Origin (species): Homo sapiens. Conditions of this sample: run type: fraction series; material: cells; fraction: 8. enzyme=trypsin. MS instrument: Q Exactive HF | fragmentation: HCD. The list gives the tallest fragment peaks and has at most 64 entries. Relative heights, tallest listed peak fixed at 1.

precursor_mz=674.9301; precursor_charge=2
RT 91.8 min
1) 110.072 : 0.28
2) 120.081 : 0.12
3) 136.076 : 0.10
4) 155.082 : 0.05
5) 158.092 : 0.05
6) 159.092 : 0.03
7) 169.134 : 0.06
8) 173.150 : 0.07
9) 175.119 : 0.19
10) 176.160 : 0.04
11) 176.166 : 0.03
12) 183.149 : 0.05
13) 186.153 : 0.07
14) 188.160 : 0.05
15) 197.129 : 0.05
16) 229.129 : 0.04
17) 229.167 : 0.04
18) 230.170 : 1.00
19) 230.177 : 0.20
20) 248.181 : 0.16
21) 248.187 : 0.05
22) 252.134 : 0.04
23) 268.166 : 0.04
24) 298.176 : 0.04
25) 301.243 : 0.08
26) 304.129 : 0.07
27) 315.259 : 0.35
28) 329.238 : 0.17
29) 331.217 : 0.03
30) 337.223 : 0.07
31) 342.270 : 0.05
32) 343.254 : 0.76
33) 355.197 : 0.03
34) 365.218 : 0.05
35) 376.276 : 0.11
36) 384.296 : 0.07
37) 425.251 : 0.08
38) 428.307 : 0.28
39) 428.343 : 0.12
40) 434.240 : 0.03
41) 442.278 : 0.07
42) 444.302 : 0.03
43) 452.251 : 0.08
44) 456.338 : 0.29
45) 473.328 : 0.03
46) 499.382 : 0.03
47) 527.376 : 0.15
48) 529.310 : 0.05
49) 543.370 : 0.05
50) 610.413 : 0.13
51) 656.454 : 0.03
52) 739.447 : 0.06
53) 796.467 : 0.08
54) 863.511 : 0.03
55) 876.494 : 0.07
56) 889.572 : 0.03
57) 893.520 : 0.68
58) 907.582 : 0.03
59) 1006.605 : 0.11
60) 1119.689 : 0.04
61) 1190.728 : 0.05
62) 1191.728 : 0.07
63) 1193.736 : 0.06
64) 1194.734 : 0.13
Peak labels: 230.170 [whole tag], 343.254 [b1], 893.520 [y9], 315.259 [a1], 456.338 [b2], 175.119 [y1], 610.413 [b4], 428.343 [a2], 1006.605 [y10], 425.251 [y4-NH3], 452.251 [internal PGPLS], 796.467 [y8], 876.494 [y9-NH3], 442.278 [y4], 169.134 [internal PV-CO], 739.447 [y7], 197.129 [internal PV], 155.082 [internal PG], 365.218 [internal IPGP], 529.310 [y5], 158.092 [y1-NH3], 268.166 [internal IPG], 229.129 [y2-NH3], 252.134 [internal PGP], 298.176 [internal PLS], 907.582 [b7], 889.572 [b7-H2O], 355.197 [internal GPLS]
Match: [TMT6plex]-LIPGPLSPVAR, high
Modified residues: a TMT 6/10/11-plex tag on the N-terminus | Formula: C60[13C]4H110N15[15N]O15 | Monoisotopic mass: 1347.8441 Da | Error: +1.1 ppm | Bond coverage: 7 of 10 | Order not shown by the fragments: P5-L6, P8-A10